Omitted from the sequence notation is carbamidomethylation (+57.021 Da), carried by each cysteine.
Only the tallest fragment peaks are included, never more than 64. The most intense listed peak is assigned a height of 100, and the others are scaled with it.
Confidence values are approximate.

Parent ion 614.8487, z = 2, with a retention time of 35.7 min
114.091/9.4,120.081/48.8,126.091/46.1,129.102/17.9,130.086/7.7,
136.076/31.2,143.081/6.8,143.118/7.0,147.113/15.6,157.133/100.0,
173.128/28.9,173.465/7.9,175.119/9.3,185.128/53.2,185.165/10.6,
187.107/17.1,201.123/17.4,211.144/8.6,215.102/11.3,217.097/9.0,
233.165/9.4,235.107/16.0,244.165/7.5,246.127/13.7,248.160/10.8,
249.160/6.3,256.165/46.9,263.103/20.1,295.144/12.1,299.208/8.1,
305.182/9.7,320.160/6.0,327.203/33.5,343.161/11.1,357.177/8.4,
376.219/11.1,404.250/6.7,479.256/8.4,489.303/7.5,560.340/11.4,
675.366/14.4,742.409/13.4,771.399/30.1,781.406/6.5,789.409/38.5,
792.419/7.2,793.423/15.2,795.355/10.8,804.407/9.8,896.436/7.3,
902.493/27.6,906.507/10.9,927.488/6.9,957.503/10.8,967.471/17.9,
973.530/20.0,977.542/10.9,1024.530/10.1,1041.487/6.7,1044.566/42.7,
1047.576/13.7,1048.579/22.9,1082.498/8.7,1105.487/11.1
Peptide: AIAAINDALQTK (secure)
Theoretical neutral mass: 1227.6823 Da | Error: +0.4 ppm | Bonds covered: 10 of 11 | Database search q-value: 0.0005 | Measured neutral mass: 1227.683 Da | Stretches of unproven order: A1-I2
What each peak is:
mz,ion
129.102,y1-18
130.086,y1-17
143.081,internal-AA
147.113,y1
157.133,a2
185.128,b2
248.160,y2
256.165,b3
299.208,a4
327.203,b4
343.161,internal-IND
376.219,y3
489.303,y4
560.340,y5
675.366,y6
771.399,y7-18
789.409,y7
902.493,y8
973.530,y9
1044.566,y10

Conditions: The protease here was trypsin. These are HCD spectra acquired on Orbitrap Fusion.